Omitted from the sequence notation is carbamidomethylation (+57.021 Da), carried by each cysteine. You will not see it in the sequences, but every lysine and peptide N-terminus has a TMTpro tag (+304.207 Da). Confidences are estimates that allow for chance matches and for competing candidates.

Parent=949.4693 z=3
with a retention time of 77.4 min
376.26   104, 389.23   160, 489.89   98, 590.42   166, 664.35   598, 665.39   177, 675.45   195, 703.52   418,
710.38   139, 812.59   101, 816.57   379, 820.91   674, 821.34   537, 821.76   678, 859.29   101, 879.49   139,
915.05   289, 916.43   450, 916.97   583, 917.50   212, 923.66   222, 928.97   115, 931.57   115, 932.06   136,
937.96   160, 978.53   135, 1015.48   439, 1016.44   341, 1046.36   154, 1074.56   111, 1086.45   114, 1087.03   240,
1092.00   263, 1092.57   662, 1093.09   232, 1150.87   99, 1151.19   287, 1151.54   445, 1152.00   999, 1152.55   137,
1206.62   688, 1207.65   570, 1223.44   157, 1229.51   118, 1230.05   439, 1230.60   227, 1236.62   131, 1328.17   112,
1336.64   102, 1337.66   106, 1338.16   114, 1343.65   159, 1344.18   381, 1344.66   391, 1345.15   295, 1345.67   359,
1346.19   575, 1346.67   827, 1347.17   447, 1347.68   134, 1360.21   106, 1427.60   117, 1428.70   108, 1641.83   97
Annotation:
| m/z | ion |
|---|---|
| 376.26 | b1 |
| 389.23 | y3 |
| 664.35 | y5 |
| 665.39 | y5 M+1 |
| 675.45 | b4 |
| 710.38 | b10^2 |
| 820.91 | y14^2 |
| 859.29 | b13^2 |
| 916.43 | y7 |
| 1015.48 | y8 |
| 1016.44 | y8 M+1 |
| 1086.45 | y18^2 |
| 1092.00 | b17^2 |
| 1151.19 | y19^2 |
| 1206.62 | b8 |
| 1207.65 | b8 M+1 |
| 1230.05 | b19^2 |
| 1336.64 | b21^2 |
| 1427.60 | y12 |
| 1428.70 | y12 M+1 |
Potential peptides:
1. AVAEWMVDGRPSLDVHDCDLTR | 0.99
Modified residues: only the fixed ones
Formula: C115[13C]7H193N33[15N]2O39S2
Precursor error: +1.7 ppm
Protein: Dimethylglycine oxidase (KY5_1140, A0A291Q3R3)
Position in protein: 374-395
Protein's organism: Streptomyces formicae

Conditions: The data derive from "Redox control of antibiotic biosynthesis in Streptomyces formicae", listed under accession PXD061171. Organism: Streptomyces formicae. Recorded for this sample: material: whole-cell biomass; medium: SFM agar; time: 5 days growth. Proteins were cut into peptides with trypsin. Instrument used: Orbitrap Eclipse. Fragmentation used: CID. MS2 resolution: low (0.5 m/z tolerance).